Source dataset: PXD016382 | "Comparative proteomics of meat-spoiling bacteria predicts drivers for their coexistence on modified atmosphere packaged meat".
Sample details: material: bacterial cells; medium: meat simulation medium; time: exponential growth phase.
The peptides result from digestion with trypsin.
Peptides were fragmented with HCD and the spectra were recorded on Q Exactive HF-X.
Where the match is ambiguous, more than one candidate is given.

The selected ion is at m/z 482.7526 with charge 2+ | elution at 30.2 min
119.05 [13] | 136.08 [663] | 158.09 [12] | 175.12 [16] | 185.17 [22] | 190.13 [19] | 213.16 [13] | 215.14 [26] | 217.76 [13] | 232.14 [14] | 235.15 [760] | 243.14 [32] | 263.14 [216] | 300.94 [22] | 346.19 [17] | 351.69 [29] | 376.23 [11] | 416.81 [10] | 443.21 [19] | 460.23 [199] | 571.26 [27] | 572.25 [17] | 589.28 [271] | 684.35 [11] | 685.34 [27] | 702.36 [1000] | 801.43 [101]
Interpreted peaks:
  175.12 y1 +R
  232.14 y2 +G
  346.19 y3 +N
  460.23 y4 +N
  589.28 y5 +E
  702.36 y6 +L
  351.69 y6²⁺
  801.43 y7 +V
  263.14 b2 +YV
  376.23 b3 +L
  158.09 y1-NH3
  443.21 y4-NH3
  571.26 y5-H2O
  572.25 y5-NH3
  684.35 y6-H2O
  685.34 y6-NH3
  235.15 a2
  185.17 internal VL-CO
  213.16 internal VL
  215.14 internal LE-CO
  243.14 internal LE
  136.08 imm Y
Peptide call: YVLENNGR 99%
Mods: none
Chemical formula: C41H65N13O14
Error: +13.7 ppm
Bond coverage: 7 of 7
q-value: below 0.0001
Precursor neutral mass: 963.491 Da